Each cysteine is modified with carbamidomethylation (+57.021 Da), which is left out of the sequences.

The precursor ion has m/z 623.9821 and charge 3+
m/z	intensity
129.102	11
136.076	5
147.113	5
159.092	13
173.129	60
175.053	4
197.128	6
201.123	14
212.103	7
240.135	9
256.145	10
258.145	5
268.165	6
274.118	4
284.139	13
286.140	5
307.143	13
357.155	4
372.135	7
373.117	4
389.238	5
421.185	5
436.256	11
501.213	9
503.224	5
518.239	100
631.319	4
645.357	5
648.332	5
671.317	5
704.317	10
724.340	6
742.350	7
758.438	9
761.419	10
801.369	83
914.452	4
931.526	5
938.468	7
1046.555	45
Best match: WSTQPAALTLPWPNCK
Confidence: secure
PTMs: only the fixed ones; Formula: C86H128N22O23S; Monoisotopic mass: 1868.9243 Da; Error: +0.1 ppm; Intensity explained: 62%; Cleavages seen: 11 of 15; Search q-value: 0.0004; From protein: Sushi domain-containing protein (NEMVEDRAFT_v1g232579, A7S1U3); Protein positions: 73-88; Organism: Nematostella vectensis; Measured neutral mass: 1868.924 Da; Stretches of unproven order: W1-S2, T3-Q4, P5-A6, L8-T9
Marked peaks:
129.102	11	y1-H2O
136.076	5	n/a
147.113	5	y1
159.092	13	imm(W)
173.129	60	n/a
175.053	4	n/a
197.128	6	n/a
201.123	14	n/a
212.103	7	internal PN
240.135	9	internal PAA
256.145	10	internal PW-CO
258.145	5	n/a
268.165	6	n/a
274.118	4	b2
284.139	13	internal PW
286.140	5	n/a
307.143	13	y2
357.155	4	b3-H2O
372.135	7	internal PNC
373.117	4	n/a
389.238	5	n/a
421.185	5	y3
436.256	11	n/a
501.213	9	y4-NH3
503.224	5	b4
518.239	100	y4
631.319	4	n/a
645.357	5	n/a
648.332	5	n/a
671.317	5	b6
704.317	10	y5
724.340	6	b7-H2O
742.350	7	b7
758.438	9	n/a
761.419	10	n/a
801.369	83	y6
914.452	4	y7
931.526	5	n/a
938.468	7	b9-H2O
1046.555	45	n/a

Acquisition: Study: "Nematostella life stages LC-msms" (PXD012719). Sample source (organism): Nematostella vectensis. The study compares proteomes, especially toxin abundances, across life stages of the sea anemone Nematostella vectensis. Unfertilized eggs (4 replicates) were re-run separately from other stages to avoid carry-over of abundant adult toxins, and one adult female sample was re-run for comparability with the earlier dataset. The protease used was trypsin. Spectra from Q Exactive. Charge deconvolution was applied to those fragments whose charge was readable.